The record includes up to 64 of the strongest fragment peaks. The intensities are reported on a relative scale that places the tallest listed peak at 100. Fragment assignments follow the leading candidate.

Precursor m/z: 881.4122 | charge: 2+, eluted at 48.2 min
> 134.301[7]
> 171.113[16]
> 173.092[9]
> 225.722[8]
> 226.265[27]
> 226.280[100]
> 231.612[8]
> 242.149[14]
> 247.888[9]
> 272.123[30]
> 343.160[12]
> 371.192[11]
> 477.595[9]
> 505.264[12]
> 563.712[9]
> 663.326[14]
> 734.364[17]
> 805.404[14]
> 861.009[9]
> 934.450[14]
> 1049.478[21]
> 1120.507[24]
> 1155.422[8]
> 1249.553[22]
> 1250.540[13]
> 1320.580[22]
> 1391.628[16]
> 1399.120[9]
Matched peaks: 505.264: y5; 663.326: y7; 734.364: y8; 805.404: y9; 934.450: y10; 1049.478: y11; 1120.507: y12; 1249.553: y13; 1320.580: y14; 1391.628: y15; 171.113: b2; 242.149: b3; 371.192: b4; 173.092: internal-TA; 272.123: internal-AEA; 343.160: internal-AEAA
Assignment: AVAEAAEADEAAGTAEASK (confident)
Mods: none
Monoisotopic mass: 1760.8065 Da
Precursor mass error: +1.9 ppm
Bond coverage: 12 of 18
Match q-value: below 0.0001
Source protein: Ribosome biogenesis protein WDR12 homolog (CHLRE_17g710100v5, A0A2K3CPH6)
Protein's organism: Chlamydomonas reinhardtii
Observed mass: 1760.810 Da
Order not shown by the fragments: A1-V2, G13-T14, A15-K19

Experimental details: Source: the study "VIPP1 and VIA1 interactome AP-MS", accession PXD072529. Species listed for the study: Synechocystis sp. PCC 6803 and Chlamydomonas reinhardtii. Recorded for this sample: extract: co-immunoprecipitation eluate, in-gel trypsin digest. Digestion: trypsin. For these spectra the fragmentation method was HCD.